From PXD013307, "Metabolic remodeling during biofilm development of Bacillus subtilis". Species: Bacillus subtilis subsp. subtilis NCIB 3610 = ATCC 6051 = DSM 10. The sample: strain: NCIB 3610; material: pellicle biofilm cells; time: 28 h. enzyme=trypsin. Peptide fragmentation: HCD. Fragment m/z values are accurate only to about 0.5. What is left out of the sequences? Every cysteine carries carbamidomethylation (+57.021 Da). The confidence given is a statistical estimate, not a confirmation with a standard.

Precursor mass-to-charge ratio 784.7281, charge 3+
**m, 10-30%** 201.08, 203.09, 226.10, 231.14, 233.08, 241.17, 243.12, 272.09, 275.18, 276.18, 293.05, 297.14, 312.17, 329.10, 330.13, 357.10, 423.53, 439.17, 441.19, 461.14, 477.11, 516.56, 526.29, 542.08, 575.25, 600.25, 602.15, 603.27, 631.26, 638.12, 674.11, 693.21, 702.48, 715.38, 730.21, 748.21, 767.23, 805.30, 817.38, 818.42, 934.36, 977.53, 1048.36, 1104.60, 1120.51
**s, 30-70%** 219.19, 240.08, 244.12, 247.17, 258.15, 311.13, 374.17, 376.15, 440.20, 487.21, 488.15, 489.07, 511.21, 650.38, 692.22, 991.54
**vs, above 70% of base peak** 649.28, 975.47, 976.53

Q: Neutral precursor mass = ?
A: Multiplying (m/z − 1.00728) by 3 gives a neutral mass of 2351.162 Da.

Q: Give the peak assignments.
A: 240.08 = b2-H2O; 244.12 = y4^2; 275.18 = y2; 329.10 = b3; 374.17 = y3; 440.20 = b4-H2O or y7^2; 487.21 = y4; 600.25 = y5; 692.22 = b6; 693.21 = b6 iso1; 715.38 = y6; 805.30 = b7; 934.36 = b8; 975.47 = y8; 1048.36 = b9; 1104.60 = y9

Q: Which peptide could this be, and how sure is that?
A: EQAEAYLENVTEPYDIIVQK
Chance of being right: 0.99